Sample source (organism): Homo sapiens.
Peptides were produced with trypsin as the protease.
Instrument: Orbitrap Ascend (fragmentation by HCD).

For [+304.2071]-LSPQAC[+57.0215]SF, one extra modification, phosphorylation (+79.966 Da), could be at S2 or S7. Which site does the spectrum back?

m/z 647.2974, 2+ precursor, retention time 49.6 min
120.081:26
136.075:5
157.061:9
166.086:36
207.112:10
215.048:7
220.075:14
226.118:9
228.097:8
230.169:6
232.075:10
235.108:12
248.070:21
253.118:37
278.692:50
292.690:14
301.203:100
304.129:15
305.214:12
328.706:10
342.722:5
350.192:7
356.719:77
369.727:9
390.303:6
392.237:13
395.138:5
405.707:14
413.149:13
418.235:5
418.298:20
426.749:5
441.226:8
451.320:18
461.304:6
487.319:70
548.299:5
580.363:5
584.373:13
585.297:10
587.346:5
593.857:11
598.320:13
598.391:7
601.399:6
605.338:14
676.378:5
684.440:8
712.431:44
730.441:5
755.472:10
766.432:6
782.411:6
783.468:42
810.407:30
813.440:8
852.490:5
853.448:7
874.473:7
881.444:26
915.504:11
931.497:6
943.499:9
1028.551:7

Evidence: y2 at 253.118, b4 at 810.407 and b5 at 881.444. Fits S2. Does not fit S7. S2 carries the modification: [+304.2071]-LS[+79.9663]PQAC[+57.0215]SF.

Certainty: secure, 99%
Marked peaks: 120.081 is imm F, 166.086 is y1, 220.075 is int C[+57.0215]S-CO, 226.118 is int PQ, 232.075 is int AC[+57.0215], 235.108 is y2-H2O, 248.070 is int C[+57.0215]S, 253.118 is y2, 305.214 is tag ion, 390.303 is a1, 395.138 is y3-H2O, 413.149 is y3, 418.298 is b1, 487.319 is b2-H3PO4, 584.373 is b3-H3PO4, 585.297 is b2, 712.431 is b4-H3PO4, 782.411 is a4, 783.468 is b5-H3PO4, 810.407 is b4, 853.448 is a5, 881.444 is b5, 943.499 is b6-H3PO4